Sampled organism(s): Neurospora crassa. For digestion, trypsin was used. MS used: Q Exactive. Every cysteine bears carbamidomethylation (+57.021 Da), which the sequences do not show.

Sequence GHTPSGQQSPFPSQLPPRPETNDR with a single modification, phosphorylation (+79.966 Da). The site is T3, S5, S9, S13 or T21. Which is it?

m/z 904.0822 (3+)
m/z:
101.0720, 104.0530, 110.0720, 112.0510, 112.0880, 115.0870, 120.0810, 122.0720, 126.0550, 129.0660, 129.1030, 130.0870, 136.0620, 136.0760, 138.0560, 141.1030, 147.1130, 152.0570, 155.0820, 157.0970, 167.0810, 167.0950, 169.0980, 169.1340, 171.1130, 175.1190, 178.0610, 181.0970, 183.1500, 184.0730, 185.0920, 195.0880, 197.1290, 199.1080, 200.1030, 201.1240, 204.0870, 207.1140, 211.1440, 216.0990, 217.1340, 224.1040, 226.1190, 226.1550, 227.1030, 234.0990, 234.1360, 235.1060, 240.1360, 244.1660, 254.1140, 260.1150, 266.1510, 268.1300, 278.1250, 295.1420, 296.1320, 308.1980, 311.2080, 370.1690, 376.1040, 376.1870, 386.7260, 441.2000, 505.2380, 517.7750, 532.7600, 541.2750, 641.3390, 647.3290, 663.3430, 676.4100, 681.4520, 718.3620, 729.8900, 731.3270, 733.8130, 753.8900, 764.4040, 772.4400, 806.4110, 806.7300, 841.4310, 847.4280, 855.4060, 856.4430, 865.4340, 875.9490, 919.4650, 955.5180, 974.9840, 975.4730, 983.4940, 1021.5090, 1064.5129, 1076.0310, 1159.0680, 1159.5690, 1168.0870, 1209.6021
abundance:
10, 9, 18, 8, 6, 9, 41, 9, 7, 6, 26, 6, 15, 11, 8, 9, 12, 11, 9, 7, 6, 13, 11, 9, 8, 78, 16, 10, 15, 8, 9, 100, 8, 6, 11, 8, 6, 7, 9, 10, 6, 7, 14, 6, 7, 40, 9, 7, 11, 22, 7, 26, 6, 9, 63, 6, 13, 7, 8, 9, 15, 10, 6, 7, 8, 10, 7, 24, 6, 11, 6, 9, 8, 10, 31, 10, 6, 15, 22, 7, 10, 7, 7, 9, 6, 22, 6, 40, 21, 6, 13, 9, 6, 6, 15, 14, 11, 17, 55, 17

The residue carrying it is T3: GHT(+79.97)PSGQQSPFPSQLPPRPETNDR. b3 at 376.1040 and y21 2+ at 1168.0870: consistent with T3, not with S5. The signal assigned to b3 at 376.1040, y16 2+ at 919.4650 and y21 2+ at 1168.0870 is compatible with T3 and not with S9. T3 accounts for y15 2+ at 875.9490, y16 2+ at 919.4650 and y21 2+ at 1168.0870, which S13 cannot do.

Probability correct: 0.90
Not ruled out: GHTPS(+79.97)GQQSPFPSQLPPRPETNDR (prob. 0.10)
Identified fragments for the first candidate: y1 = 175.1190, y4 = 505.2380, y6 = 731.3270, y9 2+ = 541.2750, y13 2+ = 753.8900, y15 2+ = 875.9490, y16 2+ = 919.4650, y17 2+ = 983.4940, y19 2+ = 1076.0310, y21 2+ = 1168.0870, b2 = 195.0880, b3 = 376.1040, y9-NH3 = 1064.5129, y9-NH3 2+ = 532.7600, y17-NH3 2+ = 974.9840, y21-H2O 2+ = 1159.0680, y21-NH3 2+ = 1159.5690, y22-H3PO4 2+ = 1209.6021, b3-H3PO4 = 278.1250, a2 = 167.0950, int PS-CO = 157.0970, int PS-H2O = 167.0810, int LP-CO = 183.1500, int PS = 185.0920, int PE-CO = 199.1080, int LP = 211.1440, int QS = 216.0990, int PE = 227.1030, int LPP = 308.1980, imm(Q) = 101.0720, imm(H) = 110.0720, imm(R-NH3) = 112.0880, imm(F) = 120.0810